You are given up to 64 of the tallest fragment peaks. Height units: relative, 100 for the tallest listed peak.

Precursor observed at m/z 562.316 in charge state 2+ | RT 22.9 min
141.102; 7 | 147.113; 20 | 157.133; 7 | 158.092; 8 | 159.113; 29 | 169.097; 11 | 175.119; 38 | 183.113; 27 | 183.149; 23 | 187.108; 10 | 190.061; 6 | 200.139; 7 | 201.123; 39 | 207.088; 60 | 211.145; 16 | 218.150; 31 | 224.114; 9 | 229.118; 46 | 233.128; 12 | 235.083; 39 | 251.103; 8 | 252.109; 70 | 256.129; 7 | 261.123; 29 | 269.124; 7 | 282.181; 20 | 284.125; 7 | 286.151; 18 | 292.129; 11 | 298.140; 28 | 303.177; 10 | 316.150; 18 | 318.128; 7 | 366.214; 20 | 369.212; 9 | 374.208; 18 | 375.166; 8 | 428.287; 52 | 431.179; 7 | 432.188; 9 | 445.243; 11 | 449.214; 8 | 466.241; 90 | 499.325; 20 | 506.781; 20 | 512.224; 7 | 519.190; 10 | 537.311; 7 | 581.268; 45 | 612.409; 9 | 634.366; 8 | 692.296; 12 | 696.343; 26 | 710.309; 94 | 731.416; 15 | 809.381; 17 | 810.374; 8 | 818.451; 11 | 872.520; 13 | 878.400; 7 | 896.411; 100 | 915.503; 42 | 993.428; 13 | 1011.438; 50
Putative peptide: HNPYIAPIAK (0.99)
Mods: none; Theoretical neutral mass: 1122.6186 Da; Share of listed intensity explained: 28%; Protein's organism: Madurella mycetomatis; Precursor neutral mass: 1122.617 Da; Cleavage: one end was not made by the enzyme; Residues the ladder does not order: H1-N2, P3-Y4, P7-I8
What each peak is: 147.113 is y1; 218.150 is y2; 428.287 is y4; 499.325 is y5; 612.409 is y6; 872.520 is y8; 252.109 is b2; 512.224 is b4; 696.343 is b6; 200.139 is y2-H2O; 201.123 is y2-NH3; 235.083 is b2-NH3; 224.114 is a2; 282.181 is int. IAP; 374.208 is int. PYI; 375.166 is int. NPY; 445.243 is int. PYIA

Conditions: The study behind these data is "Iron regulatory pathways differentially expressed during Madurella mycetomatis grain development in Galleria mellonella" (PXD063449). Derived from Madurella mycetomatis. Madurella mycetomatis grain formation was studied in a Galleria mellonella larval infection model by transcriptomics. Conditions of this sample: strain: MM55; material: mycelia; treatment: iron limitation; time: 7 days; medium: iron-deplete yeast nitrogen base with glucose and glutamine, pH 6.5; extract: SDS lysate, FASP tryptic digest. Cleavage enzyme: trypsin. The measurements used Q Exactive as the mass spectrometer and HCD for fragmentation.